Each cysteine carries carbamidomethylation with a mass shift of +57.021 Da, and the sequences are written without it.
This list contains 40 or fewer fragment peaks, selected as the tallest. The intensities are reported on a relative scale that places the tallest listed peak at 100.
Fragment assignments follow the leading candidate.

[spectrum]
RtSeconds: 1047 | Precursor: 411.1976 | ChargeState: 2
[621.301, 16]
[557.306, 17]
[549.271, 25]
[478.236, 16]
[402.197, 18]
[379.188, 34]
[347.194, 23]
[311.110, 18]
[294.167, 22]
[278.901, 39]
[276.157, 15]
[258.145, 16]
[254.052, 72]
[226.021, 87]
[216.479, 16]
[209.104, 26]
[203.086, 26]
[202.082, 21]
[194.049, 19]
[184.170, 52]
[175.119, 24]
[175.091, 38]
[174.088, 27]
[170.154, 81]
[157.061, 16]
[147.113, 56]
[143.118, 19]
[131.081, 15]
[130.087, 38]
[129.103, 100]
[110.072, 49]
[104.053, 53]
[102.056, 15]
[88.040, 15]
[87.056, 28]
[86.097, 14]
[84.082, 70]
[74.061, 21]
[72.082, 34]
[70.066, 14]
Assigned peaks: {"immonium K-NH3": 84.082, "a1": 87.056, "immonium E": 102.056, "immonium M": 104.053, "y1-H2O": 129.103, "y1-NH3": 130.087, "y1": 147.113, "a2": 174.088, "b2": 202.082, "y2-H2O": 258.145, "y2": 276.157, "y3": 347.194, "y4": 478.236, "y5": 549.271}
Plausible peptides: {"NSAAMAEK": 0.90}
Elemental formula: C32H56N10O13S | Monoisotopic mass: 820.3749 Da | Precursor error: +7.0 ppm | Intensity explained: 39% | Bonds covered: 6 of 7 | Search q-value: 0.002 | From protein: Serine hydroxymethyltransferase (SHMT2, D8LUA3) | Location: 336-343

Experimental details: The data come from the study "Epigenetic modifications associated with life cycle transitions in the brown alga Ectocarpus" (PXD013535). Species sampled: Ectocarpus siliculosus. The sample: strain: Ec32; material: histones from isolated nuclei; extract: acid-extracted histones, SDS-PAGE gel band, protease digest. The protein sample was treated with trypsin for digestion. Instrument: Q Exactive HF-X, HCD.